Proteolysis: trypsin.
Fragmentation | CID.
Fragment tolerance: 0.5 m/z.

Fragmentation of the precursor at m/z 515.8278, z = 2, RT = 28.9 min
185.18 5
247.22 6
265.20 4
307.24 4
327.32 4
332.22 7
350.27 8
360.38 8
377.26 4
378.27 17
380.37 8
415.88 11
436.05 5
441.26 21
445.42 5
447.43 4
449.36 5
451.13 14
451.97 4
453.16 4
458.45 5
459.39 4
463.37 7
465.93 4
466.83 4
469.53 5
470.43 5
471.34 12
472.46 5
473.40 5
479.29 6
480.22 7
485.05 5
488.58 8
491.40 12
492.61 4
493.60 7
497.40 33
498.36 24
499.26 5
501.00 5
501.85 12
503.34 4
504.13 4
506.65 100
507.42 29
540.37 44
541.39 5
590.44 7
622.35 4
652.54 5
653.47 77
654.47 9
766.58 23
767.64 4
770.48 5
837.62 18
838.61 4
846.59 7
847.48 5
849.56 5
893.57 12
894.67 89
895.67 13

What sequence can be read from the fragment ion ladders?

The precursor appears at m/z 515.8278 with charge 2+; its neutral mass is 1029.641 Da.

For the y series, read from the C-terminus and start from water plus a proton (19.018):
y? 185.18: +166.16 = a stretch of undetermined residues
y? 441.26: +256.08 = a gap consistent with K/Q + K/Q
y? 540.37: +99.11 = V
y? 653.47: +113.10 = L/I
y? 766.58: +113.11 = L/I
y? 837.62: +71.04 = A
y? 894.67: +57.05 = G
Delta (MH+ - last y): 135.98 = a stretch of undetermined residues

b ladder as read from the N-terminus, with a proton (1.007) as the base:
b? 265.20: +264.19 = a gap, perhaps T + Y
b? 378.27: +113.07 = L/I
b? 491.40: +113.13 = L/I
b? 590.44: +99.04 = V
b? 846.59: +256.15 = a gap consistent with K/Q + K/Q
MH+ - H2O - last b ion: 166.05 = a stretch of undetermined residues

Putting the steps together: [135.98 Da]GALLV[256.15 Da][166.16 Da]. This is not a full sequence. Mass does not tell L from I, so L stands for either.

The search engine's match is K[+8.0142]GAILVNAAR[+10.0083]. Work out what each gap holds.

- K[+8.0142]: calculated 136.109, observed 135.98
- NAA: calculated 256.117, observed 256.15
- R[+10.0083]: calculated 166.109, observed 166.16
The peptide's calculated mass is 1029.641 Da.

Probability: 0.99
Fragment annotation: 185.18 y1, 247.22 b3-18, 265.20 b3, 350.27 a4, 360.38 b4-18, 378.27 b4, 441.26 y4, 463.37 a5, 491.40 b5, 506.65 precursor-18(2+), 540.37 y5, 541.39 y5 13C, 590.44 b6, 653.47 y6, 654.47 y6 13C, 766.58 y7, 767.64 y7 13C, 837.62 y8, 838.61 y8 13C, 846.59 b9, 894.67 y9, 895.67 y9 13C